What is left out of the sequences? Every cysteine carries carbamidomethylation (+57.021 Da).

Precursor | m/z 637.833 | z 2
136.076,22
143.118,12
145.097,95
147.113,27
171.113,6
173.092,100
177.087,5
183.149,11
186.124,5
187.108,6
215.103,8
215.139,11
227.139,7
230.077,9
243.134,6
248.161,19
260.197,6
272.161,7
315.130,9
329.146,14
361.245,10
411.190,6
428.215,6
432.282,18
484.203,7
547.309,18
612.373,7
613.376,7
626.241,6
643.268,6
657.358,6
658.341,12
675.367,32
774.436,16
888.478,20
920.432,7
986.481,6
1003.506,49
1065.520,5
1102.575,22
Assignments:
y1	147.113
y2	248.161
y3	361.245
y4	432.282
y5	547.309
y6	675.367
y7	774.436
y8	888.478
y9	1003.506
y10	1102.575
b2	173.092
b3	272.161
y6-H2O	657.358
y6-NH3	658.341
y9-NH3	986.481
b5-NH3	484.203
a2	145.097
AV-CO internal	143.118
AV internal	171.113
VN(deam)-CO internal	187.108
VN(deam) internal	215.103
LT internal	215.139
N(deam)N internal	230.077
QDA internal	315.130
VN(deam)N internal	329.146
VN(deam)NV internal	428.215
Best candidate: TAVN(deam)NVQDALTK
Reliability: 98%
Modified residues: deamidation on N4 | Calculated monoisotopic mass: 1273.6514 Da | Cleavages seen: 10 of 11 | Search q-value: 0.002 | From protein: G protein-coupled receptor kinase (Q9N2R0) | Location: 127-138 | Residues the ladder does not order: T1-A2

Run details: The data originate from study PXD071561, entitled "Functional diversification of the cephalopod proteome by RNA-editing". The sample analysed here came from Doryteuthis pealeii. The peptides result from digestion with trypsin. Spectra were acquired by HCD fragmentation; the instrument was Orbitrap Exploris 480.